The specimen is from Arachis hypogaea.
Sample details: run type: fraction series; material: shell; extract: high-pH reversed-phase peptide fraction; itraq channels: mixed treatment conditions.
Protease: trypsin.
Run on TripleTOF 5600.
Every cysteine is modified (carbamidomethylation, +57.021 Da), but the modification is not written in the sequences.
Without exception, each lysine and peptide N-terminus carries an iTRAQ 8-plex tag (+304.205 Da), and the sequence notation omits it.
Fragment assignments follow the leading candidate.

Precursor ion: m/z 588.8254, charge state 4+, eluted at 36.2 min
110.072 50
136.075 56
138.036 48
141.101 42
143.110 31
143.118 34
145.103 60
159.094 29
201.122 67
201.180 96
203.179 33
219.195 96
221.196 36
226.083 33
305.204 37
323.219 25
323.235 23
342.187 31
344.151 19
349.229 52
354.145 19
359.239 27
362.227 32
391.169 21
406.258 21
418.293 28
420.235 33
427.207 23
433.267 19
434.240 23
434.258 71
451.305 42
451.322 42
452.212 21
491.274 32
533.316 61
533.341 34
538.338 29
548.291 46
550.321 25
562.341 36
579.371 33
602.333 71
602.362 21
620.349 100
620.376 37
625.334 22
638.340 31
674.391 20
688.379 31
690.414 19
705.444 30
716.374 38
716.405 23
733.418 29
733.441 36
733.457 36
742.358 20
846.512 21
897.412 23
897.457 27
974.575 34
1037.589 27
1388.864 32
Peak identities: 406.258 is a1, 434.258 is b1, 451.322 is y1, 533.316 is b2, 562.341 is y2-NH3, 579.371 is y2, 602.333 is b3-H2O, 620.349 is b3, 690.414 is y3-H2O, 705.444 is a4, 733.441 is b4, 846.512 is b5, 974.575 is b6, 1037.589 is y6
Call: EVSLLQNQVTDLEQK (prob. 0.99)
Mods: only the fixed ones
Molecular formula: C88[13C]14H174N26[15N]2O34
Monoisotopic mass: 2351.3158 Da
Precursor error: -18.4 ppm
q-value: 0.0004
From protein: WIT1/2 N-terminal helical bundle domain-containing protein (Ahy_B03g067677, A0A445A7H2)
Measured neutral mass: 2351.272 Da
Residues the ladder does not order: N7-V9, T10-E13